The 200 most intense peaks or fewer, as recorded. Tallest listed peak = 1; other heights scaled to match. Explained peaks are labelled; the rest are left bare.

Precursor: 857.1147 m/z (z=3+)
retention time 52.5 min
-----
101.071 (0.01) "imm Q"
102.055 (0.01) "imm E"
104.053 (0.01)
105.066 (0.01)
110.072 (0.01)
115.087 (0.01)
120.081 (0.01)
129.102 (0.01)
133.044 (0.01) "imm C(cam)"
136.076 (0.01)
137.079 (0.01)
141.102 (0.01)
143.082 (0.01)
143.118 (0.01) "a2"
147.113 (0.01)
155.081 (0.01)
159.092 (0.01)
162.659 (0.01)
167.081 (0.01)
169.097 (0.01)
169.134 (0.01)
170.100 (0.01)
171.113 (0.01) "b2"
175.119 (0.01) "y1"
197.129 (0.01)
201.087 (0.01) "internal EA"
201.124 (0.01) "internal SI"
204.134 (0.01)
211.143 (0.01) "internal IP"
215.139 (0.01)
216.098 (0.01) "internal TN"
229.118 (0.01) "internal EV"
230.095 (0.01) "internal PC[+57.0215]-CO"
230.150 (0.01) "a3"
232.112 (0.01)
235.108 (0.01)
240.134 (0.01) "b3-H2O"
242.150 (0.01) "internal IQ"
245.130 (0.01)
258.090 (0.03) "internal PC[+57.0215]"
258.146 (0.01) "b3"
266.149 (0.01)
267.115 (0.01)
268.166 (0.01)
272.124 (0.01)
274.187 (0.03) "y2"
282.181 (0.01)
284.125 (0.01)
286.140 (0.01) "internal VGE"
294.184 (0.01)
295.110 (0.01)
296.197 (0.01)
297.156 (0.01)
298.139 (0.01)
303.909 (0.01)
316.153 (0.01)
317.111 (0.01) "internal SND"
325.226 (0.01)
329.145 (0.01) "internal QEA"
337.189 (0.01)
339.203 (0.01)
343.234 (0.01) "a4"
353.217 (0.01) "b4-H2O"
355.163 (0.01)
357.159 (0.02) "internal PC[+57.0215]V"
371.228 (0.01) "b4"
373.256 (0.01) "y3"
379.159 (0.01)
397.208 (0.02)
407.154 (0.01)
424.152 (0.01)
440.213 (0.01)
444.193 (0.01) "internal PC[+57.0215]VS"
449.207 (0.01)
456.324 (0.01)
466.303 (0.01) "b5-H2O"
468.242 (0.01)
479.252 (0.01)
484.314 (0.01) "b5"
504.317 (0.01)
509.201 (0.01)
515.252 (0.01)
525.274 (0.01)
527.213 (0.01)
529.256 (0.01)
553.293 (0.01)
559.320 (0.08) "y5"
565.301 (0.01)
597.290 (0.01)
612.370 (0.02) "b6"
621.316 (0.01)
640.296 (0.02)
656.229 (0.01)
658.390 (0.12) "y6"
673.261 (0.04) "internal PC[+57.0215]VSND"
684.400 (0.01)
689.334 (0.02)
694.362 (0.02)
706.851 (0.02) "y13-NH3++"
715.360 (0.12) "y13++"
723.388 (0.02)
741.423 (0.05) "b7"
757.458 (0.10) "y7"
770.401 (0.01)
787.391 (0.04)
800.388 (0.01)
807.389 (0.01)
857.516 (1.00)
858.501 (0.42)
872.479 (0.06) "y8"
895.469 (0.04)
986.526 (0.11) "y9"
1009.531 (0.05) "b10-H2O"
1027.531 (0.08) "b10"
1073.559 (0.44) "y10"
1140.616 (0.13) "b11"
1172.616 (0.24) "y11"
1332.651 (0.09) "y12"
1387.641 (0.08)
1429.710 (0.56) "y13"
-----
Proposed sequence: LGSIIQEATNIPC[+57.0215]VSNDVVGEVVR
Confidence: confident, 99%
Next best: none
Modified residues: carbamidomethylation on C13
Mass error: +0.2 ppm
Matched intensity: 56%

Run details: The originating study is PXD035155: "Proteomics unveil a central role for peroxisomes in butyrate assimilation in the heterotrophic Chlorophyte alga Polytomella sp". The sample was taken from Polytomella sp. SAG 198.80. Sample details: strain: SAG 198.80; material: cells; medium: HBP medium with butyrate (1 gC/L); time: exponential growth phase. The digest was prepared with trypsin. Run on Q Exactive HF.